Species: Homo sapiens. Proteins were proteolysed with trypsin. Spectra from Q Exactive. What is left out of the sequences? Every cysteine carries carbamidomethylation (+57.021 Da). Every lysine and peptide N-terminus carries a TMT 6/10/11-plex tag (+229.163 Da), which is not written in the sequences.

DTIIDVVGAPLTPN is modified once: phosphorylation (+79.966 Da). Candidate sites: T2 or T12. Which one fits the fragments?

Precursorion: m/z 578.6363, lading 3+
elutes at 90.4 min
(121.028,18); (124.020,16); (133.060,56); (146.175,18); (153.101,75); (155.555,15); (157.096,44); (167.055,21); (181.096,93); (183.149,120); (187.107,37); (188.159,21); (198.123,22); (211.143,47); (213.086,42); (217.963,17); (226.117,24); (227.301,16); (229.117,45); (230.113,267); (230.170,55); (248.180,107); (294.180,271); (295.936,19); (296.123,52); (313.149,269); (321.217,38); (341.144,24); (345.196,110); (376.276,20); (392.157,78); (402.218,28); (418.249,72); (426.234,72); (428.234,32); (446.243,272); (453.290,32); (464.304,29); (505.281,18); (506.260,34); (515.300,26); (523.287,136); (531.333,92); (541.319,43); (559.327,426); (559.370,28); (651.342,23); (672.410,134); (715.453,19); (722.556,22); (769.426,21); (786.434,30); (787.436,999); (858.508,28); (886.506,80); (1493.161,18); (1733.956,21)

It is on T12, making the peptide DTIIDVVGAPLT[Phospho]PN. b(2) at 446.243, b(3) at 559.327 and b(5) at 787.436 will fit T12 but will not fit T2.

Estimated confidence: 99%
Identified fragments: 133.060 is y(1), 157.096 is VG internal, 183.149 is PL-CO internal, 211.143 is PL internal, 213.086 is y(2)-NH3, 226.117 is GAP internal, 229.117 is ID internal, 230.113 is y(2), 230.170 is intact tag, 313.149 is y(3)-H3PO4, 345.196 is b(1), 392.157 is PLT[Phospho] internal, 418.249 is a(2), 426.234 is y(4)-H3PO4, 428.234 is b(2)-H2O, 446.243 is b(2), 523.287 is y(5)-H3PO4, 531.333 is a(3), 541.319 is b(3)-H2O, 559.327 is b(3), 651.342 is y(7)-H3PO4, 672.410 is b(4), 769.426 is b(5)-H2O, 787.436 is b(5), 858.508 is a(6), 886.506 is b(6)